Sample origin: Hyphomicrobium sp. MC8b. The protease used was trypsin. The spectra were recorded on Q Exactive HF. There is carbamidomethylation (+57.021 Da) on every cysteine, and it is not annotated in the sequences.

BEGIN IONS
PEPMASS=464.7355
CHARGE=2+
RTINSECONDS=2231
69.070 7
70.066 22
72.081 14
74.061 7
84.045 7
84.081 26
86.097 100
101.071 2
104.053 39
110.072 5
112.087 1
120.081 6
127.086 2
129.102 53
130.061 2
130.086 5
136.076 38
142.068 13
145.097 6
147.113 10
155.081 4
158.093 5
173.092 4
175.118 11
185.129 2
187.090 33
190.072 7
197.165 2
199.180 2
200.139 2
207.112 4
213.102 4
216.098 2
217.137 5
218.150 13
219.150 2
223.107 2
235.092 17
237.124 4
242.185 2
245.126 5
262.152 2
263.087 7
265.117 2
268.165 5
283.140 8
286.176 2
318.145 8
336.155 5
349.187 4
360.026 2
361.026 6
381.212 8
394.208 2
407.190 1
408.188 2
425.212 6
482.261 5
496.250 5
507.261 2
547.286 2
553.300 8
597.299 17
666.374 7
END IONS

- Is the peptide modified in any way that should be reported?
  None to report.

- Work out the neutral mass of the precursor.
  927.456 Da, found by subtracting 1.00728 from the m/z and multiplying the difference by 2.

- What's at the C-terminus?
  The residue is lysine (K).

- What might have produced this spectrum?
  MMIATYAK
Certainty: 0.99

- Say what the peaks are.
  - T immonium, 74.061
- K-NH3 immonium, 84.081
- L/I immonium, 86.097
- M immonium, 104.053
- y1-H2O, 129.102
- y1-NH3, 130.086
- Y immonium, 136.076
- internal AT-CO, 145.097
- y1, 147.113
- internal AT-H2O, 155.081
- internal AT, 173.092
- internal IA, 185.129
- y2-H2O, 200.139
- y2, 218.150
- a2, 235.092
- internal TY-CO, 237.124
- b2, 263.087
- internal TY, 265.117
- internal IAT-H2O, 268.165
- internal IAT, 286.176
- internal ATY-H2O, 318.145
- internal ATY, 336.155
- y3, 381.212
- internal ATYA, 407.190
- y4, 482.261
- y5, 553.300

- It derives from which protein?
  Phospholipid transport system substrate-binding protein (SAMN04488557_2535, A0A1I7NKP6, Hyphomicrobium facile), residues 106 to 113 (other genes whose proteins hold it: 1).

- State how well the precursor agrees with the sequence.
  Theory gives m/z 464.7352; the error is then +0.7 ppm.

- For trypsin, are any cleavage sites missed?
  No site was missed.

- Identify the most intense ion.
  The ion L/I immonium gives the peak at m/z 86.097; it corresponds to the immonium ion of leucine or isoleucine.